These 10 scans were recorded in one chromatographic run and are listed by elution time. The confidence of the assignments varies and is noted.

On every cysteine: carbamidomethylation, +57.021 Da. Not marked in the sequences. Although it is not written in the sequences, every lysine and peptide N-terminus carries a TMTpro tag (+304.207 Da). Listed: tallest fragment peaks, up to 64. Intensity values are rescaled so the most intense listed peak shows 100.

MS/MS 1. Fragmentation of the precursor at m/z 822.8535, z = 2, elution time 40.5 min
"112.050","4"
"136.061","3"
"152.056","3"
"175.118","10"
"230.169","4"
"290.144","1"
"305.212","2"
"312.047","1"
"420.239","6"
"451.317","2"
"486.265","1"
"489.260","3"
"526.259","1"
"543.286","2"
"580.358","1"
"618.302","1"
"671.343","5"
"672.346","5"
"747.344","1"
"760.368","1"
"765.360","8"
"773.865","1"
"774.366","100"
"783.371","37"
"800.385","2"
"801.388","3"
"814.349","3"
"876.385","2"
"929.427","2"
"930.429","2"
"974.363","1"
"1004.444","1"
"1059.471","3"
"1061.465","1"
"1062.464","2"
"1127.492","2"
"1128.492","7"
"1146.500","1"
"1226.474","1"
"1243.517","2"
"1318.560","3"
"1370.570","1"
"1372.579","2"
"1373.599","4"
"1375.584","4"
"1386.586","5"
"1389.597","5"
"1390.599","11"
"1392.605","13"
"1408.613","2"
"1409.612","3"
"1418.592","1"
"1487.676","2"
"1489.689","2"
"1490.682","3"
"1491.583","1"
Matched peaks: 175.118 y1 +R | 290.144 y2 +D | 486.265 y4 +PV | 543.286 y5 +G | 671.343 y7 +GA | 800.385 y8 +E | 929.427 y9 +E | 420.239 b1 +D | 974.363 b5 | 526.259 y5-NH3 | 1127.492 y11-H3PO4 | 489.260 b2-H3PO4 | 618.302 b3-H3PO4 | 747.344 b4-H3PO4 | 876.385 b5-H3PO4 | 1004.444 b7-H3PO4 | 1061.465 b8-H3PO4 | 773.865 precursor-H3PO4^2 | 305.212 intact tag | 930.429 y9 13C | 1062.464 b8-H3PO4 13C
Possible identities: {"DS(ph)EEEGAGPVDR": 0.95}

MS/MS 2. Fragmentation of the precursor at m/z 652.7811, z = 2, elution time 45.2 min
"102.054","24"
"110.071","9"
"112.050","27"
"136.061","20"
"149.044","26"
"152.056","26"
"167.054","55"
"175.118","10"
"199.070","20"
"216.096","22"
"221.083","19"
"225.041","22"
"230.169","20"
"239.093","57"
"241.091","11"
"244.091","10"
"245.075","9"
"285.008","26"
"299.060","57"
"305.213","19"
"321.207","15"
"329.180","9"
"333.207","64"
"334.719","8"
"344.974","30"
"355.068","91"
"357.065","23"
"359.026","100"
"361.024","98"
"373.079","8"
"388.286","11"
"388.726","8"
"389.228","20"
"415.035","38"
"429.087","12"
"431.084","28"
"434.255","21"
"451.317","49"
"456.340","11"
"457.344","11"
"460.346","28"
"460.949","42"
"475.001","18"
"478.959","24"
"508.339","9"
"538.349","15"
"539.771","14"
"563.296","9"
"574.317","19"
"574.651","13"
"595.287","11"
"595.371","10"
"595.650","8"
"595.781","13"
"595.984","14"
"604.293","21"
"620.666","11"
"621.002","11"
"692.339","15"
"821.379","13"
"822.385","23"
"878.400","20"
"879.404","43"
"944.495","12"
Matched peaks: 434.255 b1 +E | 563.296 b2 +E | 692.339 b3 +E | 821.379 b4 +E | 878.400 b5 +G | 216.096 y2-H3PO4 | 329.180 y3-H3PO4 | 102.054 E immonium | 305.213 intact tag
Possible identities: {"EEEEGIS(ph)Q": 0.40, "EEEEGLS(ph)Q": 0.40}

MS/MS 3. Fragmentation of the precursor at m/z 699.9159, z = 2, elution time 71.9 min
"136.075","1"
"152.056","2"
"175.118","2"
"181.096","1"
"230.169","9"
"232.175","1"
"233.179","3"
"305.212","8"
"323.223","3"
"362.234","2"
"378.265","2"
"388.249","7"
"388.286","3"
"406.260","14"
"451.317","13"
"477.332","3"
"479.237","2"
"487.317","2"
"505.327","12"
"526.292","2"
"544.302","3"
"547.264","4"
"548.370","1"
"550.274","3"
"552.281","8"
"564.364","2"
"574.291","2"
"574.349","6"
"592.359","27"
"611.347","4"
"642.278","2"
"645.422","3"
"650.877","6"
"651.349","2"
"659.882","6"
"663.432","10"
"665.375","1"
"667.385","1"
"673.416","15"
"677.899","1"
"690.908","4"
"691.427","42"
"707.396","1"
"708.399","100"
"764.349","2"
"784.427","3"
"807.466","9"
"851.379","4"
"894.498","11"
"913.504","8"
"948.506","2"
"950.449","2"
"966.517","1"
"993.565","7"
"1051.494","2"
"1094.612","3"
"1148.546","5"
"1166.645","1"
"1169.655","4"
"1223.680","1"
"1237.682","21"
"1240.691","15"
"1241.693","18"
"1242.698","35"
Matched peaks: 451.317 y1 +K | 611.347 y2 +C | 708.399 y3 +P | 807.466 y4 +V | 894.498 y5 +S | 993.565 y6 +V | 406.260 b1 +T | 505.327 b2 +V | 592.359 b3 +S | 691.427 b4 +V | 948.506 b6 +PC | 487.317 b2-H2O | 574.349 b3-H2O | 673.416 b4-H2O | 378.265 a1 | 477.332 a2 | 564.364 a3 | 663.432 a4 | 690.908 precursor-H2O^2 | 305.212 intact tag
Possible identities: {"TVSVPCK": 0.99}

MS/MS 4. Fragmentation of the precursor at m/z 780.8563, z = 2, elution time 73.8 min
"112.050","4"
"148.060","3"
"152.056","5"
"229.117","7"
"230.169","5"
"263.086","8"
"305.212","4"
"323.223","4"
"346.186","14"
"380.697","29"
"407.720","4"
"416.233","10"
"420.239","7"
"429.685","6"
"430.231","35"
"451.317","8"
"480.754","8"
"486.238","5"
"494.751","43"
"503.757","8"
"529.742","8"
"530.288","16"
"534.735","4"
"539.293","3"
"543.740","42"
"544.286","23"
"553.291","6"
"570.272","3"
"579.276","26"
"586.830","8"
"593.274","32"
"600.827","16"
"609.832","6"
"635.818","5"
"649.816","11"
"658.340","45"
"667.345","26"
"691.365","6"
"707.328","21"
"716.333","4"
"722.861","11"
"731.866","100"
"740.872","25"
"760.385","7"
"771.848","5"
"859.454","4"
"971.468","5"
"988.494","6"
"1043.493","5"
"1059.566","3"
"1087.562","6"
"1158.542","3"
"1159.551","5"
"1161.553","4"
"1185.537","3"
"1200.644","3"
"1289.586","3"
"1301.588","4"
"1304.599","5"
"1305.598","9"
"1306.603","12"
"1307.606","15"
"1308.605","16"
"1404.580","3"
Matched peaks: 148.060 y1 +E | 263.086 y2 +D | 420.239 b1 +D | 691.365 b3 +RD | 543.740 b6^2 +S(ph)VE | 1185.537 b7 +V | 593.274 b7^2 | 649.816 b8^2 +L | 707.328 b9^2 +D | 1043.493 y9-H3PO4 | 760.385 b4-H3PO4 | 859.454 b5-H3PO4 | 430.231 b5-H3PO4^2 | 988.494 b6-H3PO4 | 494.751 b6-H3PO4^2 | 534.735 b6-H2O^2 | 1087.562 b7-H3PO4 | 544.286 b7-H3PO4^2 | 1200.644 b8-H3PO4 | 600.827 b8-H3PO4^2 | 658.340 b9-H3PO4^2 | 731.866 precursor-H3PO4^2 | 771.848 precursor-H2O^2 | 229.117 VE internal | 305.212 intact tag
Possible identities: {"DRDS(ph)VEVLDE": 0.99}

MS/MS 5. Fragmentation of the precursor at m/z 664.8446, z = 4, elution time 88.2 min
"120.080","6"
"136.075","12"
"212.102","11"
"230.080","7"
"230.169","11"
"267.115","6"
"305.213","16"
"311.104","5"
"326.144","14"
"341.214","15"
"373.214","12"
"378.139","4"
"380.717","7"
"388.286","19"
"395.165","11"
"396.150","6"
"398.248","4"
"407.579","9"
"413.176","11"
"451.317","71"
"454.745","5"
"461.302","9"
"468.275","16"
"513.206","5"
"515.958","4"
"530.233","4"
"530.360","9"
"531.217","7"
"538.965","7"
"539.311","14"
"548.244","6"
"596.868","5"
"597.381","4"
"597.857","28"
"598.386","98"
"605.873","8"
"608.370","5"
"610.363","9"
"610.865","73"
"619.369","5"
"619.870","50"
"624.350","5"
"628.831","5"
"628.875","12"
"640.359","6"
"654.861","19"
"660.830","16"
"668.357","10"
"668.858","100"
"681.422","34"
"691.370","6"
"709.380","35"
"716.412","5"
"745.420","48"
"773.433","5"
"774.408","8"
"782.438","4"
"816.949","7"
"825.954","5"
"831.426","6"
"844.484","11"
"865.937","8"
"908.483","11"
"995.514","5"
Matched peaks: 451.317 y1 +K | 598.386 y2 +F | 745.420 y3 +M(ox) | 373.214 y3^2 | 908.483 y4 +Y | 454.745 y4^2 | 995.514 y5 +S | 660.830 y8^2 +PNN | 468.275 b1 +Y | 539.311 b2 +A | 640.359 b3 +T | 668.858 b6^2 +S(ph)PK | 774.408 b8^2 +PN | 831.426 b9^2 +N | 681.422 y3-CH4SO | 341.214 y3-CH4SO^2 | 844.484 y4-CH4SO | 628.831 y8-CH4SO^2 | 709.380 b4-H3PO4 | 619.870 b6-H3PO4^2 | 782.438 b9-H3PO4^2 | 825.954 b10-H3PO4^2 | 865.937 b10-H2O^2 | 212.102 PN internal | 311.104 YM(ox) internal | 326.144 PNN internal | 413.176 PNNS internal | 530.360 PK internal | 120.080 F immonium | 136.075 Y immonium | 305.213 intact tag
Possible identities: {"YATS(ph)PKPNNSYM(ox)FK": 0.98}

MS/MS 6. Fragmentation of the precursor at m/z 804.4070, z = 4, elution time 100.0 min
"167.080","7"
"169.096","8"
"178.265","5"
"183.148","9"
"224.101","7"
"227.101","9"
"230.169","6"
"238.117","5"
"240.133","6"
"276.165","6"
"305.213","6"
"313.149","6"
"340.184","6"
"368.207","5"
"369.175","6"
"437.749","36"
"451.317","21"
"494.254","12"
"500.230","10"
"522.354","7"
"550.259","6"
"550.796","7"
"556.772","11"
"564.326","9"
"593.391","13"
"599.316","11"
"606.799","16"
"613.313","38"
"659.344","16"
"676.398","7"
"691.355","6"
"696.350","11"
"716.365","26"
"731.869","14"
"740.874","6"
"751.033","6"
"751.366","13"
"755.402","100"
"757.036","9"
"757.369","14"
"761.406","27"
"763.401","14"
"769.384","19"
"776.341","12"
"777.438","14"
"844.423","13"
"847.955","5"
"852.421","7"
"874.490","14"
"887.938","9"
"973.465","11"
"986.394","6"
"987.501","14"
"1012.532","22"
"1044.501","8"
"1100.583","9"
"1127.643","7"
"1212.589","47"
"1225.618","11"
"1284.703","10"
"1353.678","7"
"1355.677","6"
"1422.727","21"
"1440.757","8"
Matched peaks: 659.344 y7 | 716.365 y8 +G | 844.423 y9 +Q | 973.465 y10 +E | 1044.501 y11 +A | 1212.589 y13 +PA | 606.799 y13^2 | 1422.727 y15 +PL | 500.230 b6^2 | 556.772 b7^2 +L | 1225.618 b8 +L | 613.313 b8^2 | 740.874 b11^2 +PSA | 769.384 b12^2 +G | 1355.677 b25^2 | 1127.643 b8-H3PO4 | 564.326 b8-H3PO4^2 | 696.350 b10-H2O^2 | 731.869 b11-H2O^2 | 852.421 b14-H2O^2 | 847.955 b15-H3PO4^2 | 887.938 b15-H2O^2 | 240.133 PAA internal | 313.149 PSAG internal | 369.175 PAAE internal | 305.213 intact tag
Possible identities: {"RQS(ph)AGDLLPSAGPSAPLPAAEQGPGGTTAR": 0.55}

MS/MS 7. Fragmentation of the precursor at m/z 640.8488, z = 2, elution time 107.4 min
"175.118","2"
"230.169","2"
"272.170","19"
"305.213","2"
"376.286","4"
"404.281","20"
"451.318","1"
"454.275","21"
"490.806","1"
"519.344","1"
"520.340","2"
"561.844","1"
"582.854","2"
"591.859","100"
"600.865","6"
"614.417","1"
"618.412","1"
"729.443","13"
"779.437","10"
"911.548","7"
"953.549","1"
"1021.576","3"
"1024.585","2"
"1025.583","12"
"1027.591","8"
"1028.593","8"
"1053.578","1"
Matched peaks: 175.118 y1 +R | 272.170 y2 +P | 404.281 b1 +V | 614.417 b3 +PL | 729.443 b4 +D | 454.275 y4-H3PO4 | 779.437 y7-H3PO4 | 911.548 b6-H3PO4 | 376.286 a1 | 591.859 precursor-H3PO4^2 | 305.213 intact tag
Possible identities: {"VPLDLS(ph)PR": 0.99}

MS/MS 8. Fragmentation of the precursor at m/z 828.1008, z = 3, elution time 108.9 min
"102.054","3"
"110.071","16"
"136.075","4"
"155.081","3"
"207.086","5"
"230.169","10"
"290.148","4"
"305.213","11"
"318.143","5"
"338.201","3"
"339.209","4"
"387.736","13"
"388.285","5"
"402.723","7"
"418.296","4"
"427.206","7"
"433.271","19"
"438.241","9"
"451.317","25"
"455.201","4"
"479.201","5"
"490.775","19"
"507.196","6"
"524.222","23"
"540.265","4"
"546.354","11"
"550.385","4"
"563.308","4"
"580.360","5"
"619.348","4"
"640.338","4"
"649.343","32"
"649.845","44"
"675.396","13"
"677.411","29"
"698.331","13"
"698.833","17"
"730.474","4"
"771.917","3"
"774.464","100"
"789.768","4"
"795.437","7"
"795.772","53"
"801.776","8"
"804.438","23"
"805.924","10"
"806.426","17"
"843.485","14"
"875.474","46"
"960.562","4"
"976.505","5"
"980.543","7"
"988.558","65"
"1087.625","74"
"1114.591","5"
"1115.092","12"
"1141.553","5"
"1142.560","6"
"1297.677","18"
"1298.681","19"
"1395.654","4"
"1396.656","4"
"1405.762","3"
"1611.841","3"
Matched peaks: 451.317 y1 +K | 580.360 y2 +E | 677.411 y3 +P | 339.209 y3^2 | 774.464 y4 +P | 387.736 y4^2 | 1395.654 y9 | 698.331 y9^2 | 433.271 b1 +Q | 546.354 b2 +L | 675.396 b3 +E | 804.438 b4 +E | 875.474 b5 +A | 988.558 b6 +L | 1087.625 b7 +V | 843.485 y5-H3PO4 | 980.543 y6-H3PO4 | 490.775 y6-H3PO4^2 | 1297.677 y9-H3PO4 | 649.343 y9-H3PO4^2 | 805.924 b12-H3PO4^2 | 960.562 a6 | 795.437 precursor-H3PO4^3 | 155.081 PG internal | 318.143 PGY internal | 455.201 PGYH internal | 102.054 E immonium | 110.071 H immonium | 136.075 Y immonium | 305.213 intact tag | 649.845 y9-H3PO4^2 13C | 698.833 y9^2 13C | 806.426 b12-H3PO4^2 13C | 1298.681 y9-H3PO4 13C | 1396.656 y9 13C
Possible identities: {"QLEEALVPGYHS(ph)PPEK": 0.99}

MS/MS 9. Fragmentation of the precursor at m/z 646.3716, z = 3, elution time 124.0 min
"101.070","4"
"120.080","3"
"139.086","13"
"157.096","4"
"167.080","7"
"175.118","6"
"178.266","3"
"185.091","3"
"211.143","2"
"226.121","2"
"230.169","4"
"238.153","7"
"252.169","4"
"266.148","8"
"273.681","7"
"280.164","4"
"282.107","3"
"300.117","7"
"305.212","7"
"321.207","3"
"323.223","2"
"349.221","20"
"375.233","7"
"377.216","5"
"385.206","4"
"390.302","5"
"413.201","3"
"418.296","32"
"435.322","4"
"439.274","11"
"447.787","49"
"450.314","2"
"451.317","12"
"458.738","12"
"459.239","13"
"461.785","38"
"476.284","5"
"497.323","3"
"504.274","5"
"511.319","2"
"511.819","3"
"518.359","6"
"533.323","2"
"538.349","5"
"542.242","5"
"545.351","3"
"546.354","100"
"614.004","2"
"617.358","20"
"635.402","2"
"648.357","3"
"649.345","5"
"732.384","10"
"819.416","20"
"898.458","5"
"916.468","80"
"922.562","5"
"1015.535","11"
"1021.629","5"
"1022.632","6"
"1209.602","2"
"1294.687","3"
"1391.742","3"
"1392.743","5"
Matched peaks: 175.118 y1 +R | 375.233 y3 +IS | 504.274 y4 +E | 617.358 y5 +I | 732.384 y6 +D | 819.416 y7 +S | 916.468 y8 +P | 458.738 y8^2 | 1015.535 y9 +V | 1294.687 y12 +LS(-h2o)P | 1391.742 y13 +P | 418.296 b1 +L | 546.354 b2 +Q | 922.562 b6 | 1021.629 b7 +V | 898.458 y8-H2O | 390.302 a1 | 518.359 a2 | 139.086 S(-h2o)P-CO internal | 157.096 PS-CO internal | 167.080 S(-h2o)P internal | 185.091 PS internal | 211.143 PL internal | 266.148 S(-h2o)PV internal | 280.164 PLS(-h2o) internal | 282.107 PSD-H2O internal | 300.117 PSD internal | 377.216 PLS(-h2o)P internal | 413.201 PSDI internal | 476.284 PLS(-h2o)PV internal | 542.242 PSDIE internal | 101.070 Q immonium | 305.212 intact tag | 459.239 y8^2 13C | 1022.632 b7 13C | 1392.743 y13 13C
Possible identities: {"LQPLS(-h2o)PVPSDIEISR": 0.85}

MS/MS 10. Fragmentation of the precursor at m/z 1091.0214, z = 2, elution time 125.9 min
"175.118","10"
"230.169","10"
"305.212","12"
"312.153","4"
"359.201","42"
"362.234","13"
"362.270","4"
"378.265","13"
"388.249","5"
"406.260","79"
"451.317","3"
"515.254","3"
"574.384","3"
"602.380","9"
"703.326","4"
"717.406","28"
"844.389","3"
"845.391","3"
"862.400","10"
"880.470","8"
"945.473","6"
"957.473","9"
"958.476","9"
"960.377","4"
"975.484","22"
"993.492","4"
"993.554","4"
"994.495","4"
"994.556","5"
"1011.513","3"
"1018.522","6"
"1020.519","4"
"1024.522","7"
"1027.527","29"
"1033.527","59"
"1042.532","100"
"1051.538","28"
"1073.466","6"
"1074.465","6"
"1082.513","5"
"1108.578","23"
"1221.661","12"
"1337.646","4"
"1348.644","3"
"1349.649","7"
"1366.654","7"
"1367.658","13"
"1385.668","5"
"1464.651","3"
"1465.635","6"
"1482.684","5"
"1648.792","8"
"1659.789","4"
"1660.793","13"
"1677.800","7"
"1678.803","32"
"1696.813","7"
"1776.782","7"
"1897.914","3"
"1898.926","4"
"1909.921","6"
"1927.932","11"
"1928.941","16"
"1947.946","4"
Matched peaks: 175.118 y1 +R | 359.201 y3 +PS | 960.377 y8 | 1073.466 y9 +L | 406.260 b1 +T | 602.380 b3 +PV | 717.406 b4 +D | 880.470 b5 +Y | 993.554 b6 +I | 1108.578 b7 +D | 1221.661 b8 +L | 515.254 y5-H3PO4 | 862.400 y8-H3PO4 | 975.484 y9-H3PO4 | 1366.654 y12-H3PO4 | 1677.800 y15-H3PO4 | 378.265 a1 | 574.384 a3 | 1082.513 precursor-NH3^2 | 312.153 PVD internal | 703.326 PVDYID internal | 305.212 intact tag | 994.556 b6 13C | 1074.465 y9 13C
Possible identities: {"TPVDYIDLPYSSS(ph)PSR": 0.85, "TPVDYIDLPYSS(ph)SPSR": 0.10}

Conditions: Phosphoproteomics runs (pSer/pThr/pTyr) of TMT-labelled multiplexed samples, acquired in several TMT batches, each fractionated before LC-MS. The sample: fraction: 1. The peptides result from digestion with trypsin. The fragmentation method was HCD.